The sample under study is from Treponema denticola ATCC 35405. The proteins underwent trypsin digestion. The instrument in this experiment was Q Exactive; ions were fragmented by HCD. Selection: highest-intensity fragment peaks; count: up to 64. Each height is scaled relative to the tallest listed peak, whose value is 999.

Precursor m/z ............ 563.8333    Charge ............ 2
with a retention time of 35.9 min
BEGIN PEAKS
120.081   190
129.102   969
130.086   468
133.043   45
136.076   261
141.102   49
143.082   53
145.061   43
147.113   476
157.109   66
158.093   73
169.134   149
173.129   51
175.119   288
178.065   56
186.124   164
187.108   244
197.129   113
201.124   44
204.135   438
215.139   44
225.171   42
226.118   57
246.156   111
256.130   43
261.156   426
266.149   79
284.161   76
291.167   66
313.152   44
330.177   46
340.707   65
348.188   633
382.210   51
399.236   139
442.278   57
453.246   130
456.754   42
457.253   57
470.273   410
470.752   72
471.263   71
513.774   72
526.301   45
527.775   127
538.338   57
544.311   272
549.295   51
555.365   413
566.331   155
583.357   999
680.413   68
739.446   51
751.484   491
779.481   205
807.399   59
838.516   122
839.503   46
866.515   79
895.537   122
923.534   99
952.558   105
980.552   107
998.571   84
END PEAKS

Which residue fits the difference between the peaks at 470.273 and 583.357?
Gap of 113.084 observed, consistent with residue mass 113.084 for leucine or isoleucine (L/I).

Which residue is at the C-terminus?
Residue: lysine (K).

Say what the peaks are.
y1 +K = 147.11; y2 +G = 204.14; y3 +G = 261.16; y4 +S = 348.19; y6 +PV = 544.31; b3 +RIE = 399.24; b4 +A = 470.27; b5 +I = 583.36; b6 +P = 680.41; b6^2 = 340.71; b7 +V = 779.48; b8 +S = 866.52; b9 +G = 923.53; b10 +G = 980.55; y1-H2O = 129.10; y1-NH3 = 130.09; y2-H2O = 186.12; y2-NH3 = 187.11; y4-H2O = 330.18; y6-H2O = 526.30; b3-NH3 = 382.21; b4-NH3 = 453.25; b5-NH3 = 566.33; a4 = 442.28; a5 = 555.37; a7 = 751.48; a8 = 838.52; a9 = 895.54; a10 = 952.56; int. SG = 145.06; int. PV-CO = 169.13; int. PV = 197.13; int. PVS-H2O = 266.15; int. PVS = 284.16

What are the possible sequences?
* RIEAIPVSGGK [secure]

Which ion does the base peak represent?
The identity of the m/z 583.357 peak is b5: the first 5 residues (RIEAI), charge 1+.

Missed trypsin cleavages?
Number missed: 1, directly after R1.